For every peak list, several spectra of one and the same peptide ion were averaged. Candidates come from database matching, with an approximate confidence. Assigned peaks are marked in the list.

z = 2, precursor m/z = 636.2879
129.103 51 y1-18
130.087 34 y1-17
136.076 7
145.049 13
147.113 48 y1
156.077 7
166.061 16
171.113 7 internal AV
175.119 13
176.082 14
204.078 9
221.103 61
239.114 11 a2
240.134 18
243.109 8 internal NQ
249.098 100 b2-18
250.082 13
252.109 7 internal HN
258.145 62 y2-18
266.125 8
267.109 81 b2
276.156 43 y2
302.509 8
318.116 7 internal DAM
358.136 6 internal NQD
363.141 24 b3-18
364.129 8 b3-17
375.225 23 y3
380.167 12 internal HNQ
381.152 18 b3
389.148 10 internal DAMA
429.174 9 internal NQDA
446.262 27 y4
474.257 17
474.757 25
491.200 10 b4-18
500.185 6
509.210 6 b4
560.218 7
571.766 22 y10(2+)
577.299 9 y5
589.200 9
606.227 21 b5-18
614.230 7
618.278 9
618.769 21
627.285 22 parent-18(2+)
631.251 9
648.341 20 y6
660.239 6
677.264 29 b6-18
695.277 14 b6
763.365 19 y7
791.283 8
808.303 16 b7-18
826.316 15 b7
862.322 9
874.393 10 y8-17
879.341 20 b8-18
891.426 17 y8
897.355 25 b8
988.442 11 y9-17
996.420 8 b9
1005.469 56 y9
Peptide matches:
1) EHNQDAMAVEK: very high, 99%
Modifications: none | Monoisotopic mass: 1270.5612 Da | Protein: Transaldolase A (talA, P0A867) | Residues: 283-293 | Protein's organism: Escherichia coli

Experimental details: The sample was taken from Escherichia coli. For these spectra the fragmentation method was HCD.